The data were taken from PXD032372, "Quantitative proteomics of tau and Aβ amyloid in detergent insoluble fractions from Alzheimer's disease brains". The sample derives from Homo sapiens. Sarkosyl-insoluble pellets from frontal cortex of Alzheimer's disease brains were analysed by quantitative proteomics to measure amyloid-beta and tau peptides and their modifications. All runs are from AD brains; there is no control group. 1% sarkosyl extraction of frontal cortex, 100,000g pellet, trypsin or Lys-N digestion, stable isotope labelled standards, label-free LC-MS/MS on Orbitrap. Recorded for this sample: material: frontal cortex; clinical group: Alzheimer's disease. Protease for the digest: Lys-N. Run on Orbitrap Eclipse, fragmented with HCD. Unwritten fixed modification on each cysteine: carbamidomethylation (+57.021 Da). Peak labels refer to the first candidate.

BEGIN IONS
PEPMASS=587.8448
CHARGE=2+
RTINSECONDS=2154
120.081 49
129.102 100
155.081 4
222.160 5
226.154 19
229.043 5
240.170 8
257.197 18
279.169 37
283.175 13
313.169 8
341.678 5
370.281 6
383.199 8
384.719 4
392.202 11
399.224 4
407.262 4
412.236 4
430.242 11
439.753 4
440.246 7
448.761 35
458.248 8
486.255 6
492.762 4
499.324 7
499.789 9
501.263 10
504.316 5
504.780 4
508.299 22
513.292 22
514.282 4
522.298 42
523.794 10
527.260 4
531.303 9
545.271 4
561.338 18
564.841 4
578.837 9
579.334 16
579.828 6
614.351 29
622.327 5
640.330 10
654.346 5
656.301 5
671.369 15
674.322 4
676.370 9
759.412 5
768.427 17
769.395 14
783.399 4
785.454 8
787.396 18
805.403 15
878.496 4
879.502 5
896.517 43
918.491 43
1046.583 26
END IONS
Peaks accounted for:
- y2+ +FL, 279.169
- y3+ +K, 407.262
- y4+ +P, 504.316
- y5+ +G, 561.338
- y6+ +D, 676.370
- y7+ +E, 805.403
- y8+ +L, 918.491
- y9+ +K, 1046.583
- y9++, 523.794
- b2+ +KK, 257.197
- b3+ +L, 370.281
- b4+ +E, 499.324
- b5+ +D, 614.351
- b6+ +G, 671.369
- b7+ +P, 768.427
- b7++, 384.719
- b8+ +K, 896.517
- b8++, 448.761
- b9++ +F, 522.298
- y7-H2O+, 787.396
- b2-NH3+, 240.170
- b6-NH3+, 654.346
- b8-H2O+, 878.496
- b8-NH3+, 879.502
- b8-H2O++, 439.753
- b8-NH3++, 440.246
- b9-H2O++, 513.292
- precursor-H2O++, 578.837
- precursor-NH3++, 579.334
- internal GP, 155.081
- internal PK, 226.154
- internal GPK, 283.175
- internal GPKF, 430.242
- internal KLED, 486.255
- immonium F, 120.081
Best candidate: KKLEDGPKFL
Match confidence: 0.99
Molecular formula: C55H91N13O15
Calculated mass: 1173.6758 Da
Precursor error: -0.6 ppm
Order not fixed by the main ion series: none